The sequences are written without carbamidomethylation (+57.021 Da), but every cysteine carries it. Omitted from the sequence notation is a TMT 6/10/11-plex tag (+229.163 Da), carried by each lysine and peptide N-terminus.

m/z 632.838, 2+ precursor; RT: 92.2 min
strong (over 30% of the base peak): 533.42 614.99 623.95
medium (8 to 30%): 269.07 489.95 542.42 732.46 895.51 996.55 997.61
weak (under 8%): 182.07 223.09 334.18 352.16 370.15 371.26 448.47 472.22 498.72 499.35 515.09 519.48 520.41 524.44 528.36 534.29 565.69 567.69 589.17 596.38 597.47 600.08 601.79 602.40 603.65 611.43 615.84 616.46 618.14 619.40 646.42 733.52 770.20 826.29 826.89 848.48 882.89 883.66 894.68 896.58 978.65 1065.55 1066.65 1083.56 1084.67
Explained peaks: 533.42 y4; 623.95 precursor-H2O 2+; 895.51 b5; 996.55 b6; 732.46 b4; 269.07 y2; 997.61 b6 isotope; 896.58 b5 isotope; 370.15 y3; 1083.56 b7; 733.52 b4 isotope; 1065.55 b7-H2O; 1084.67 b7 isotope; 978.65 b6-H2O; 619.40 b3; 534.29 y4 isotope; 371.26 y3 isotope; 1066.65 b7-H2O isotope; 182.07 y1
Sequences that fit:
1. LEFLYTSY (confidence 99%)
Modifications: only the fixed ones | Chemical formula: C59[13C]4H90N9[15N]O17 | Theoretical neutral mass: 1263.6590 Da | Intensity explained: 64% | Backbone bonds with an ion: 5 of 7 | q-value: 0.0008 | From protein: Uncharacterized protein (Synpcc7942_0759, Q31Q78) | Species: Synechococcus elongatus | Peptide ends: one end was not made by the enzyme

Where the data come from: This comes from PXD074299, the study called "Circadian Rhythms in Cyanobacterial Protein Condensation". The sample comes from Synechococcus elongatus PCC 7942 = FACHB-805. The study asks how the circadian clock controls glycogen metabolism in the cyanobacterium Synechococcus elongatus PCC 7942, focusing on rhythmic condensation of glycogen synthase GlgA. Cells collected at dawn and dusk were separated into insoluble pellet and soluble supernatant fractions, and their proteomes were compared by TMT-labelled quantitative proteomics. Sample conditions: strain: PCC 7942; time: dawn; extract: insoluble pellet fraction. Proteins were cut into peptides with trypsin. MS2 spectra: CID, acquired on Orbitrap Fusion Lumos. MS2 resolution: low (0.5 m/z tolerance).